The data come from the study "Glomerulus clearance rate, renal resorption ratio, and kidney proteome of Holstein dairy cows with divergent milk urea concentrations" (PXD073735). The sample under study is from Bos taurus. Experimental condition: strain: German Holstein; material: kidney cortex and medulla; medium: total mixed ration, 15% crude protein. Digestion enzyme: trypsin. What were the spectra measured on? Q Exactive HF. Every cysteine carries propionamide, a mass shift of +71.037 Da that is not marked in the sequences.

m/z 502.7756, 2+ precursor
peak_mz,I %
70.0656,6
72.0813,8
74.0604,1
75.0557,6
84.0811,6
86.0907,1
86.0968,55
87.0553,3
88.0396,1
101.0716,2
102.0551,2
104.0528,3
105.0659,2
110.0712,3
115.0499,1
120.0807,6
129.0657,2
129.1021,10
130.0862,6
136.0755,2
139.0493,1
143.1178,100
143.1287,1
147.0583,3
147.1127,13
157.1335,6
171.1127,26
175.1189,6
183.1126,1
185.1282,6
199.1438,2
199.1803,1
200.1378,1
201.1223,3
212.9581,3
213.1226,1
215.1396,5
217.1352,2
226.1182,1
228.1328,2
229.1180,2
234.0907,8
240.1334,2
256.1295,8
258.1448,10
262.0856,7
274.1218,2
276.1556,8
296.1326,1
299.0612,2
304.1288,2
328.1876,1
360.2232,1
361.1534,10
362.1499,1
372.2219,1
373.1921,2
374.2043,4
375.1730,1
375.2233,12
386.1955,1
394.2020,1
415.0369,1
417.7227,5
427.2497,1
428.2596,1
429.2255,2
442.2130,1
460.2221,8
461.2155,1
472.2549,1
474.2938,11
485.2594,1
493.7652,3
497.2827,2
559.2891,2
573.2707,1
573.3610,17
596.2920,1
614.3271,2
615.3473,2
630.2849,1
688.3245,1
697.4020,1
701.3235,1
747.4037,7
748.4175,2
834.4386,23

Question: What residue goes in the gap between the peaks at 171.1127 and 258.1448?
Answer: A difference of 87.0321 is observed; it matches serine (S), residue mass 87.0320.

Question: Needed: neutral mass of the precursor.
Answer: 1003.537 Da, calculated as (m/z − 1.00728) × 2.

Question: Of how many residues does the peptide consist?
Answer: 9 amino acid residues.

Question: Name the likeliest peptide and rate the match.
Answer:
#1 GISCVVVEK (0.99)

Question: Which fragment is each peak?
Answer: 72.0813 -> imm(V), 84.0811 -> imm(K-NH3), 86.0968 -> imm(L/I), 102.0551 -> imm(E), 129.1021 -> y1-H2O, 130.0862 -> y1-NH3, 143.1178 -> a2, 147.1127 -> y1, 171.1127 -> b2, 183.1126 -> internal-IS-H2O, 199.1438 -> internal-VV, 201.1223 -> internal-IS, 229.1180 -> internal-VE, 234.0907 -> internal-SC-CO, 240.1334 -> b3-H2O, 258.1448 -> b3, 262.0856 -> internal-SC, 274.1218 -> internal-CV, 276.1556 -> y2, 328.1876 -> internal-VVE, 361.1534 -> internal-SCV, 373.1921 -> internal-CVV, 374.2043 -> y6++, 375.2233 -> y3, 417.7227 -> y7++, 460.2221 -> internal-SCVV, 472.2549 -> internal-CVVV, 474.2938 -> y4, 493.7652 -> precursor-H2O++, 573.3610 -> y5, 747.4037 -> y6, 834.4386 -> y7

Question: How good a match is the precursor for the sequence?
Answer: Referenced to the computed m/z of 502.7759, the error is -0.6 ppm.

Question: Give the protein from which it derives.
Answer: Isobutyryl-CoA dehydrogenase, mitochondrial (ACAD8, Q0NXR6), residues 215 to 223.

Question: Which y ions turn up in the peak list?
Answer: y1, y2, y3, y4, y5, y6 and y7.